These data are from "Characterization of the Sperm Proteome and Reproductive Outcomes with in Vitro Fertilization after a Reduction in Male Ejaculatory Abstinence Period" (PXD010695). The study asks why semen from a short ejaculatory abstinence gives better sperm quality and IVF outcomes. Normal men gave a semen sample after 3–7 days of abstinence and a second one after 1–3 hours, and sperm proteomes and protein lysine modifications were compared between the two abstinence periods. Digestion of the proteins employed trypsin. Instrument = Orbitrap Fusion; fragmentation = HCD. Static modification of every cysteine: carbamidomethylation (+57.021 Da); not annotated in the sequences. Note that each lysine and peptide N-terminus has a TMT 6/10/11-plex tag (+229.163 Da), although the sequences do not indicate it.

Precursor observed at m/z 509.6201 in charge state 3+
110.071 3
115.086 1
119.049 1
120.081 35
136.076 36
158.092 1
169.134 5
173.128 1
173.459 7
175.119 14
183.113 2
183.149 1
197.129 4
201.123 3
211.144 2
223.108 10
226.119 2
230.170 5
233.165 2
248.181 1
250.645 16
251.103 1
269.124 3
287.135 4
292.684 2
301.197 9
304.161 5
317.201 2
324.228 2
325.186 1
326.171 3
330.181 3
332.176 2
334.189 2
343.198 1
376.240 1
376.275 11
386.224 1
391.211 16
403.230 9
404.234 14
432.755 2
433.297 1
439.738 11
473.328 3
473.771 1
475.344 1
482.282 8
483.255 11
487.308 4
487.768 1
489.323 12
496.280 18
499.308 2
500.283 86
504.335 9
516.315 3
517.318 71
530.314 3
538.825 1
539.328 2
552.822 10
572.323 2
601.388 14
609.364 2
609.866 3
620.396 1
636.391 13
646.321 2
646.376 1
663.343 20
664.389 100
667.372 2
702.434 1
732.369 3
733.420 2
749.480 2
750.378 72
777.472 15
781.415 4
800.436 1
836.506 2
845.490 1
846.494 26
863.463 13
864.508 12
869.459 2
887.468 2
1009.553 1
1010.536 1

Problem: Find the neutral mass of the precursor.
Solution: Using (m/z − 1.00728) × 3, the mass is 1525.838 Da.

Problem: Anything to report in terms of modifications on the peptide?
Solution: The answer is no.

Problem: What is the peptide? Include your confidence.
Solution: SSLFISYPVER, 99%

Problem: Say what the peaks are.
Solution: 120.081 immonium F; 136.076 immonium Y; 158.092 y1-NH3; 169.134 PV-CO internal; 173.128 SL-CO internal; 175.119 y1; 183.113 SL-H2O internal; 197.129 PV internal; 201.123 SL internal; 223.108 SY-CO internal; 230.170 whole tag; 250.645 y4²⁺; 251.103 SY internal; 287.135 y2-NH3; 304.161 y2; 317.201 b1; 326.171 PVE internal; 332.176 y5²⁺; 376.240 a2; 386.224 b2-H2O; 403.230 y3; 404.234 b2; 483.255 y4-NH3; 489.323 a3; 499.308 b3-H2O; 500.283 y4; 517.318 b3; 636.391 a4; 646.321 y5-NH3; 646.376 b4-H2O; 663.343 y5; 664.389 b4; 732.369 y6-H2O; 749.480 a5; 750.378 y6; 777.472 b5; 836.506 a6; 846.494 b6-H2O; 863.463 y7; 864.508 b6; 1009.553 b7-H2O; 1010.536 y8

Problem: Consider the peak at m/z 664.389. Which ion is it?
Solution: mz=664.389; ion=b4; description=the first 4 residues (SSLF), charge 1+

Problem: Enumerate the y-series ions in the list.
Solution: y1, y2, y3, y4, y5, y6, y7 and y8.

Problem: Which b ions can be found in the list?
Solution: b1, b2, b3, b4, b5 and b6.

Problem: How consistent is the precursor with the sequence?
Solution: From the calculated m/z, 509.6187, an error of +2.7 ppm follows.